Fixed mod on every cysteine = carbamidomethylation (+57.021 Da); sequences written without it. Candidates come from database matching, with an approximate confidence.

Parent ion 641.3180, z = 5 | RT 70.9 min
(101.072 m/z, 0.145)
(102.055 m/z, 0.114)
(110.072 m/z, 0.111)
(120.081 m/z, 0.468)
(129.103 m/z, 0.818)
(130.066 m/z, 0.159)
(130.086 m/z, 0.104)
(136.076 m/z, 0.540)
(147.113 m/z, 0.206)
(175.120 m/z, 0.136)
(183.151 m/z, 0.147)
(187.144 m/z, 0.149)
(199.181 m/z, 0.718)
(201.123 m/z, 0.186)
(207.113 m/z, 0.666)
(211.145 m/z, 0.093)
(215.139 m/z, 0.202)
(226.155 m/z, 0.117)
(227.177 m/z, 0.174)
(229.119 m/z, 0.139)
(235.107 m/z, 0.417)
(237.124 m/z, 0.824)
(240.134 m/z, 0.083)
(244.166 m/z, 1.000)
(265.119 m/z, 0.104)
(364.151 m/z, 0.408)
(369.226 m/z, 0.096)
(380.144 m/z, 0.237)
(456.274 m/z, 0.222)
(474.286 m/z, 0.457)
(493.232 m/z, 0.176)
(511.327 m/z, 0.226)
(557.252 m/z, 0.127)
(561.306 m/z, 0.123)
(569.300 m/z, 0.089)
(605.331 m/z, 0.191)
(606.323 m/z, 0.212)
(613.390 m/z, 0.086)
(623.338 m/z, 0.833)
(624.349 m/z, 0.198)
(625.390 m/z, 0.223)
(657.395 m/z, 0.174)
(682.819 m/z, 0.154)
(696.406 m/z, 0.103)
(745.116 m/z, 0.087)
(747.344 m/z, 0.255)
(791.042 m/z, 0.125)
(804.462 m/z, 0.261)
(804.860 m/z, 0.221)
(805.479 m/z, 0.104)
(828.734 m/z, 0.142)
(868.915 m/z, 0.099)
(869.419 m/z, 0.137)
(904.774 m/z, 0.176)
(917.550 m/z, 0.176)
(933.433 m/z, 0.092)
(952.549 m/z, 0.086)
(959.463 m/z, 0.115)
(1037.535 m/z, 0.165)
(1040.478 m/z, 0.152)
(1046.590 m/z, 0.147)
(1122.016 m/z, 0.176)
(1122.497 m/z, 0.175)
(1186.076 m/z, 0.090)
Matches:
  IITYDLIKYDVEKDEPVRDENGYCVR, probability 99%
Modifications: only the fixed ones
Theoretical neutral mass: 3201.5652 Da
Matched intensity: 27%
Cleavages seen: 13 of 25
From protein: Long-chain fatty acid transport protein 2 (SLC27A2, O14975)
Species: Homo sapiens
Residues the ladder does not order: T3-Y4, D10-V11, P16-V25
Fragment assignments: 199.181 is a2, 136.076 is immonium Y, 747.344 is y12^2+, 380.144 is internal TYD, 804.860 is y13^2+, 606.323 is b5, 904.774 is y22^3+, 493.232 is internal ITYD, 1122.016 is y18^2+, 227.177 is b2, 682.819 is y11^2+, 1040.478 is y17^2+, 828.734 is y20^3+, 869.419 is y14^2+ iso1, 175.120 is y1, 791.042 is y19^3+, 102.055 is immonium E, 868.915 is y14^2+, 933.433 is y15^2+, 1186.076 is y19^2+

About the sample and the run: The biological material was derived from Homo sapiens. Recorded for this sample: material: colon tissue; method: LC-MS/MS, Q Exactive HF. For digestion, trypsin was used. Dissociation method: HCD.